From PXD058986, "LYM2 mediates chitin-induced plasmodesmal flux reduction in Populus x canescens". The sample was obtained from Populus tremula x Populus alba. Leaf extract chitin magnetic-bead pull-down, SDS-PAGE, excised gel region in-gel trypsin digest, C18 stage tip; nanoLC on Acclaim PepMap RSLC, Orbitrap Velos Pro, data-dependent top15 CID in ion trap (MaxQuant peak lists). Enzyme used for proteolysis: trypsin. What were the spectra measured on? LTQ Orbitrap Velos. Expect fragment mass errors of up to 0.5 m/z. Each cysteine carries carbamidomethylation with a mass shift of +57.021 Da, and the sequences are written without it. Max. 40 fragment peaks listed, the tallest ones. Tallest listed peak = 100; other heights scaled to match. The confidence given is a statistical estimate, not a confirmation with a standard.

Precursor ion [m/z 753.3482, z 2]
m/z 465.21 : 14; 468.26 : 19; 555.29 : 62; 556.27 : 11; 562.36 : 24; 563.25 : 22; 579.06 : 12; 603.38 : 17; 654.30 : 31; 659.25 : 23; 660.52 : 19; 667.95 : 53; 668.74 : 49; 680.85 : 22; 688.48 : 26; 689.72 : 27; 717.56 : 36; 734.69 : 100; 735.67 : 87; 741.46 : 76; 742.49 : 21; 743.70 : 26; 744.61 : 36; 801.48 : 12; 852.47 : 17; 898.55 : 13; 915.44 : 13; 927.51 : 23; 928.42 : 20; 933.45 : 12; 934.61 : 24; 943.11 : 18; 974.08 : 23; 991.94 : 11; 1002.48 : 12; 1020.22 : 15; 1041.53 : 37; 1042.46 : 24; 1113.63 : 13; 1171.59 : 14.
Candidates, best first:
* STFENWSVSYASK	very high, 99%
Modified residues: none | Matched intensity: 37% | Bond coverage: 7 of 12 | Precursor neutral mass: 1504.682 Da
Matched peaks: {"b4": 465.21, "y4": 468.26, "y5": 555.29, "y5 M+1": 556.27, "y6": 654.30, "y11^2": 659.25, "y7": 741.46, "y7 M+1": 742.49, "parent-H2O^2": 744.61, "b7": 852.47, "y8": 927.51, "b8-H2O": 933.45, "y9": 1041.53, "y9 M+1": 1042.46}